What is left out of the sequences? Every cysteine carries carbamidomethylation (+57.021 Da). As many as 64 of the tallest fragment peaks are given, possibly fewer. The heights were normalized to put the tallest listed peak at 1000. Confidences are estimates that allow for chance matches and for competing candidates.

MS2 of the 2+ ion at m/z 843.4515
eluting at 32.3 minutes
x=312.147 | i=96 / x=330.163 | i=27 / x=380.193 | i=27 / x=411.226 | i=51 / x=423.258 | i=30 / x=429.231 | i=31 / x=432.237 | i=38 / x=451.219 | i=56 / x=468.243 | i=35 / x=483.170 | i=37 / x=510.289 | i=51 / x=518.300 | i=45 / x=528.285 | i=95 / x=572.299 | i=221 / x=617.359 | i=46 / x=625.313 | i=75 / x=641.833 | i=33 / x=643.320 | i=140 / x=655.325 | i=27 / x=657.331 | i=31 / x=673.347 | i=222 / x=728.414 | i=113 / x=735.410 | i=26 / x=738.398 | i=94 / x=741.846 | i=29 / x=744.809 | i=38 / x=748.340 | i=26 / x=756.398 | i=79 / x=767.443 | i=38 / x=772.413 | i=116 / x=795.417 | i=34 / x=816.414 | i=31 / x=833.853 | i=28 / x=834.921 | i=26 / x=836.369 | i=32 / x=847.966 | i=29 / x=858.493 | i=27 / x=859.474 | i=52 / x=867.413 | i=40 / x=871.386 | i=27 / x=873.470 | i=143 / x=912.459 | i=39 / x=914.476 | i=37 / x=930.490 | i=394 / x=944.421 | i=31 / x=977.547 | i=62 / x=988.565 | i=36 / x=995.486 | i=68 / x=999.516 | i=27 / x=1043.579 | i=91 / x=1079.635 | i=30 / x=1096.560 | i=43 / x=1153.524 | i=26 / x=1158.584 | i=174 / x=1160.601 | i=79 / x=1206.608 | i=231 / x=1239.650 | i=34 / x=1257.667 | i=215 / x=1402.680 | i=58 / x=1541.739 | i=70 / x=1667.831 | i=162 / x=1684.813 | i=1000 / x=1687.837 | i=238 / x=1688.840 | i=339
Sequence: ESLVVDLGTVTPEQAK - secure, 99%
Modifications: none
Elemental formula: C73H124N18O27
Calculated monoisotopic mass: 1684.8883 Da
Explained intensity: 39%
Cleavages seen: 10 of 15
Protein match: Hydroxyquinol 1,2-dioxygenase (PDIGIT_LOCUS13501, A0A9W4XTQ8)
Location: 257-272
Protein's organism: Periconia digitata
Precursor neutral mass: 1684.888 Da
Interpreted peaks: 330.163 -> b3, 411.226 -> b4-H2O, 429.231 -> b4, 510.289 -> b5-H2O, 572.299 -> y5, 625.313 -> b6-H2O, 643.320 -> b6, 673.347 -> y6, 728.414 -> a7, 735.410 -> y14++, 738.398 -> b7-H2O, 756.398 -> b7, 772.413 -> y7, 795.417 -> b8-H2O, 834.921 -> precursor-NH3++, 873.470 -> y8, 914.476 -> b9, 930.490 -> y9, 1158.584 -> y11, 1239.650 -> y12-H2O, 1257.667 -> y12

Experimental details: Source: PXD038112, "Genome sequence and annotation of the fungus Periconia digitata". Sample: Periconia digitata. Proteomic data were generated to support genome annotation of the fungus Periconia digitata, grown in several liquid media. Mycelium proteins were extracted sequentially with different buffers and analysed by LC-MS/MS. The sample: strain: Y3 (CNCM I-4278); material: mycelium. Proteolysis: trypsin. The spectra were recorded on timsTOF Pro.